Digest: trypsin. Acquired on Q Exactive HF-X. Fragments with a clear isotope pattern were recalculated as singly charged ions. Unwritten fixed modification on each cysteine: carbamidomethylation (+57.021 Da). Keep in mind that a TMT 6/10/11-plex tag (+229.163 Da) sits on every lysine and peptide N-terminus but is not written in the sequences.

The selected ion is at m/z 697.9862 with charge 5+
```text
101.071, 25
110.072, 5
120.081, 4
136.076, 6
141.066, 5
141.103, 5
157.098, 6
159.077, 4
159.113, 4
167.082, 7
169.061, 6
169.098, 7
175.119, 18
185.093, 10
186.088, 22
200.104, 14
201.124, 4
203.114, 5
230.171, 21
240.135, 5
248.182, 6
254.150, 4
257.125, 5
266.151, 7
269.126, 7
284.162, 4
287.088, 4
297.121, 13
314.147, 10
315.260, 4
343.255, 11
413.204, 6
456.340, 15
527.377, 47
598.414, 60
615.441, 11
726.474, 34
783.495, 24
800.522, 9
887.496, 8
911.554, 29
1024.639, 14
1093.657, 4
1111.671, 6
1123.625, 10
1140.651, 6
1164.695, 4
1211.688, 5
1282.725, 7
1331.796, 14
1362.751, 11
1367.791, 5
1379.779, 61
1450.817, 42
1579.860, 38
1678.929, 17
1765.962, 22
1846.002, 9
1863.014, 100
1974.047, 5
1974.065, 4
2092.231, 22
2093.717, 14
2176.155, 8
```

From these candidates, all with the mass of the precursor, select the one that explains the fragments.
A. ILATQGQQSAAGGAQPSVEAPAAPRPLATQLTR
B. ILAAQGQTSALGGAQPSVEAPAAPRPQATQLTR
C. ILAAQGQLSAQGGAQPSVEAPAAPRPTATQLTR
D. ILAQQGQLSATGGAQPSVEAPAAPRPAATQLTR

Best fit: C
Series b and y, matched ions: 4 for A, 8 for B, 22 for C and 5 for D.

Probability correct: 99%
Labelled peaks:
m/z 101.071: imm Q
m/z 141.066: internal SA-18
m/z 141.103: internal AP-28
m/z 157.098: internal PS-28
m/z 159.077: internal SA
m/z 167.082: internal PS-18
m/z 169.098: internal AP
m/z 175.119: y1
m/z 185.093: internal PS
m/z 186.088: internal QG
m/z 200.104: internal AQ
m/z 201.124: internal LS
m/z 230.171: whole tag
m/z 240.135: internal APA
m/z 257.125: internal AQG
m/z 266.151: internal PSV-18
m/z 284.162: internal PSV
m/z 314.147: internal QGQ
m/z 315.260: a1
m/z 343.255: b1
m/z 413.204: internal PSVE
m/z 456.340: b2
m/z 527.377: b3
m/z 598.414: b4
m/z 726.474: b5
m/z 783.495: b6
m/z 887.496: y8
m/z 911.554: b7
m/z 1024.639: b8
m/z 1093.657: b9-18
m/z 1111.671: b9
m/z 1123.625: y10-17
m/z 1140.651: y10
m/z 1164.695: b10-18
m/z 1211.688: y11
m/z 1282.725: y12
m/z 1362.751: y13-17
m/z 1367.791: b12
m/z 1379.779: y13
m/z 1450.817: y14
m/z 1579.860: y15
m/z 1678.929: y16
m/z 1765.962: y17
m/z 1846.002: y18-17
m/z 1863.014: y18
m/z 1974.047: y19-17
m/z 2176.155: y22